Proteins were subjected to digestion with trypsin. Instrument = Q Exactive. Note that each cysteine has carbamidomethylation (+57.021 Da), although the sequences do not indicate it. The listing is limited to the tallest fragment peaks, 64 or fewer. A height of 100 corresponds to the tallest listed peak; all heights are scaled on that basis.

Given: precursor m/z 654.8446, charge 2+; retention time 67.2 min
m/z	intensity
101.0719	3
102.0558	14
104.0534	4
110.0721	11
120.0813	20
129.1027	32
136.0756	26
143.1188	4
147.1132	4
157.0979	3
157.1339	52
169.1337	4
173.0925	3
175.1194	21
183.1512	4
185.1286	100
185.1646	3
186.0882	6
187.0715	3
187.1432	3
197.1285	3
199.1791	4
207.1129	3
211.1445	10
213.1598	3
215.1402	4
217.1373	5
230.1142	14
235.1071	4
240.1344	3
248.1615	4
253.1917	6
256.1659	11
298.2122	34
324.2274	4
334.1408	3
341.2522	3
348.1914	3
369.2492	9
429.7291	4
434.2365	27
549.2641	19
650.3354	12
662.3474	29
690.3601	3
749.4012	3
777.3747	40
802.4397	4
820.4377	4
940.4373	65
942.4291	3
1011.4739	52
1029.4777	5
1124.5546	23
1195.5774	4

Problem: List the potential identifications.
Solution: LALAYDLDASTR
Confidence in the match: 0.99
Also possible: nothing close

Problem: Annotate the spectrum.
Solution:
immonium Y	136.0756
a2	157.1339
y1	175.1194
b2	185.1286
internal DA	187.0715
internal AY-CO	207.1129
internal AY	235.1071
internal ALA	256.1659
b3	298.2122
a4	341.2522
internal LAY	348.1914
b4	369.2492
y4	434.2365
y5	549.2641
y6	662.3474
y7	777.3747
y8	940.4373
y9	1011.4739
y10	1124.5546

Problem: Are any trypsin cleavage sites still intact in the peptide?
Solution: Missed cleavages: none.